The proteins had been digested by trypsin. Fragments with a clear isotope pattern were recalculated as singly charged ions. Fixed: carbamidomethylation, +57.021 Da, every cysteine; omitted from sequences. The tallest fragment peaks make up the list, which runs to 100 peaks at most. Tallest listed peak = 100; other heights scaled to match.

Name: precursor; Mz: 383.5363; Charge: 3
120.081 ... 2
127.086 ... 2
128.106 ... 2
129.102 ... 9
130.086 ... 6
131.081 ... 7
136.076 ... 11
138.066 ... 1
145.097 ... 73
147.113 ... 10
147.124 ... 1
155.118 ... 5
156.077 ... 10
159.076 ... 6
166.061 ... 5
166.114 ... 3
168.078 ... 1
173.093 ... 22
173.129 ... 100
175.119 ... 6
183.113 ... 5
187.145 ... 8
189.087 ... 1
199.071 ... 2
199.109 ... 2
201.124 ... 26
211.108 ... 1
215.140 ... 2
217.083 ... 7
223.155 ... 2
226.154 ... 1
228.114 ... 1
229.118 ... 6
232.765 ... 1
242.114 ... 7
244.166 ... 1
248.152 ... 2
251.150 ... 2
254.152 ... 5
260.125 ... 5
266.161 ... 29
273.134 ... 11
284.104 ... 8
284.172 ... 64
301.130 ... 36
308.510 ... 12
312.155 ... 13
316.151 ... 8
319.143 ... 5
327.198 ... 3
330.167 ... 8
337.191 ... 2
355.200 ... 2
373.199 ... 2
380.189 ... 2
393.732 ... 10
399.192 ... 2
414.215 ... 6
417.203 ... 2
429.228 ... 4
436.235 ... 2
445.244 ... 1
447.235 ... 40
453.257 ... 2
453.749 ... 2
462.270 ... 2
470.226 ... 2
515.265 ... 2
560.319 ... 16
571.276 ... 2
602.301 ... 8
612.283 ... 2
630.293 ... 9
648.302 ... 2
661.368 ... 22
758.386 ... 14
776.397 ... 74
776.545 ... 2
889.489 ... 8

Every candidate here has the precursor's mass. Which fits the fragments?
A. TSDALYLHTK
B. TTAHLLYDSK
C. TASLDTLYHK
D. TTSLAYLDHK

TASLDTLYHK (C).

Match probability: 99%
Explained peaks: 173.129 SL-28 internal, 776.397 y6, 145.097 a2, 284.172 y2, 447.235 y3, 301.130 YH internal, 266.161 y2-18, 201.124 SL internal, 661.368 y5, 173.093 b2, 560.319 y4, 758.386 y6-18, 312.155 LDT-18 internal, 273.134 YH-28 internal, 136.076 Y immonium, 147.113 y1, 129.102 y1-18, 889.489 y7, 330.167 LDT internal, 316.151 SLD internal, 187.145 TL-28 internal, 242.114 b3-18, 217.083 DT internal, 131.081 AS-28 internal, 159.076 AS internal, 414.215 LYH internal, 130.086 y1-17, 229.118 LD internal, 183.113 SL-18 internal, 260.125 b3, 429.228 y3-18, 470.226 b5-18, 515.265 TLYH internal, 355.200 b4-18, 215.140 TL internal, 199.071 DT-18 internal, 436.235 y7-18^2+, 417.203 SLDT internal, 571.276 b6-18, 380.189 y6-17^2+, 445.244 y7^2+, 189.087 DT-28 internal